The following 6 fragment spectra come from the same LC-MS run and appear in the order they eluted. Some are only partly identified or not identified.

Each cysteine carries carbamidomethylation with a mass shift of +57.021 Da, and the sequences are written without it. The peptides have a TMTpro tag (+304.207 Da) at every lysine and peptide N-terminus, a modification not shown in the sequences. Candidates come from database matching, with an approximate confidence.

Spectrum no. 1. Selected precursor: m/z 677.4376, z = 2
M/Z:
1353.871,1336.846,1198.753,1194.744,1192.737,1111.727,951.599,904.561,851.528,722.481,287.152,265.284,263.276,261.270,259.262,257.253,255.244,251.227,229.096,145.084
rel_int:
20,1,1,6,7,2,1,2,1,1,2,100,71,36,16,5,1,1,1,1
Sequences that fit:
- VVESALK (confidence 55%)
Identified fragments: 722.481 (y4), 851.528 (y5)

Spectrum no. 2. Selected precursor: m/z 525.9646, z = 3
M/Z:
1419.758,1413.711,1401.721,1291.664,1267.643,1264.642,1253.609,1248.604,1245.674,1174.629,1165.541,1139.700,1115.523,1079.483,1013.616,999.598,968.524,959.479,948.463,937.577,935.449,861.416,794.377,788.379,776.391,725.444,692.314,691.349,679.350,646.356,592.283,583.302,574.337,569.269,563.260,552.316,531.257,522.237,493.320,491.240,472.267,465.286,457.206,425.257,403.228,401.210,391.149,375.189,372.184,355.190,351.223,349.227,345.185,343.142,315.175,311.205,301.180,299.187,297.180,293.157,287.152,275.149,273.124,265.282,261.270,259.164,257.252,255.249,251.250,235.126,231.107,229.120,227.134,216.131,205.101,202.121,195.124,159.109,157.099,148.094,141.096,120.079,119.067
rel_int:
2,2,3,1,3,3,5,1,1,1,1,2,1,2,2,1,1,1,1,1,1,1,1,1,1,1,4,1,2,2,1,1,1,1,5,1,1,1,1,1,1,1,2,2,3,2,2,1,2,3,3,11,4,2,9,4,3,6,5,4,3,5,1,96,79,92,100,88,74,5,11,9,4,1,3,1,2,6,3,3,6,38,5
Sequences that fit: unassigned

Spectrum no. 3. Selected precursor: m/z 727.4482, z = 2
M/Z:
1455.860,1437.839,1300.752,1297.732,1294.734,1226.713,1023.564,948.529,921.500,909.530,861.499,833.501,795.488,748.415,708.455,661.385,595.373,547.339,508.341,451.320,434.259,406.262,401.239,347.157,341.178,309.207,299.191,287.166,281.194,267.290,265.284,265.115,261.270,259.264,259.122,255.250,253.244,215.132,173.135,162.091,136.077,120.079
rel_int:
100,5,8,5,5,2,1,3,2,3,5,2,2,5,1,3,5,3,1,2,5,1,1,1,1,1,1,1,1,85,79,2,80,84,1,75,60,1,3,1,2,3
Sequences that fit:
- ALSVEAQK (confidence 15%)
- ELNRNAK picked at isotope +1 (confidence 10%)
Another sequence also explains some of the peaks.
Identified fragments (top candidate): 451.320 (y1), 861.499 (y5-NH3), 948.529 (y6-NH3)
Likely co-fragmented peptide: EINSLSGK [z=2] - 508.341 (y2), 547.339 (b2), 595.373 (y3), 661.385 (b3), 708.455 (y4), 748.415 (b4), 795.488 (y5), 909.530 (y6)

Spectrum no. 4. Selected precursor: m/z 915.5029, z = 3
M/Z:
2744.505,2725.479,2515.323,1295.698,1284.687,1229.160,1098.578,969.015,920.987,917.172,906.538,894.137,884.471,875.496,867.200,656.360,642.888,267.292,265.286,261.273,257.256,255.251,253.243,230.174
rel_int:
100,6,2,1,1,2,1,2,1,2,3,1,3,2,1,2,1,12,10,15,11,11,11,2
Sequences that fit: none found

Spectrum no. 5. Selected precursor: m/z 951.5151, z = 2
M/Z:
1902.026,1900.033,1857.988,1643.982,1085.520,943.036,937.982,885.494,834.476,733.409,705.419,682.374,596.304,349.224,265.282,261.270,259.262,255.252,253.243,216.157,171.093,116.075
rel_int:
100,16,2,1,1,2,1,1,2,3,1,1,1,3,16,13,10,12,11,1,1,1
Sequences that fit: none found

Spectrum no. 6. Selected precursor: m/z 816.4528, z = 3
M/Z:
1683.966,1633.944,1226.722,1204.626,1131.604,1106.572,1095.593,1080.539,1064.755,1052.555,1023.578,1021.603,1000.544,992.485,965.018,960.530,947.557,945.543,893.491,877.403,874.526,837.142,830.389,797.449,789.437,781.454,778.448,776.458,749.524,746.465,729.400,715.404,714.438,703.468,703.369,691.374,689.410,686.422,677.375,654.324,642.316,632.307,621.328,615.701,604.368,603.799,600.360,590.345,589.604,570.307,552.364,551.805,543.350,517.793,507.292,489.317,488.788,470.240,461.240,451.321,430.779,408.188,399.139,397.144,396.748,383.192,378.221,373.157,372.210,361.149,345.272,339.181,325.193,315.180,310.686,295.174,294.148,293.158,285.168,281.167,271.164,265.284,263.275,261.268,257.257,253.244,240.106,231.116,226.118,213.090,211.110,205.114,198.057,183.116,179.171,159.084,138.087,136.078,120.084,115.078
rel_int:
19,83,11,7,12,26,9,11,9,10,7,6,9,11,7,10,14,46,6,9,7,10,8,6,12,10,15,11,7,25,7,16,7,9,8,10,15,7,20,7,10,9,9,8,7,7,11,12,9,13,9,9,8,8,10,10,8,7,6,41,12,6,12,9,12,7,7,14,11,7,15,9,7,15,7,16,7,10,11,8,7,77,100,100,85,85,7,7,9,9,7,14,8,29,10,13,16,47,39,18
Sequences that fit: no reliable match

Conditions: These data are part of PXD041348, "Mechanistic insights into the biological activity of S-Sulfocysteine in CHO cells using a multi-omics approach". Sample species: Cricetulus griseus. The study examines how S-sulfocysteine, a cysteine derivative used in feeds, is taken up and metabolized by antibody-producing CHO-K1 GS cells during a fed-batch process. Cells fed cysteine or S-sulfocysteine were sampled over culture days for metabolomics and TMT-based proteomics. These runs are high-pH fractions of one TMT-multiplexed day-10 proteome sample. The sample: run type: fraction series; strain: CHO-K1 GS; material: cells; extract: tryptic peptides, high pH reversed-phase fraction; fraction: fraction 3. The protease used was trypsin. The peptides were measured on timsTOF Pro.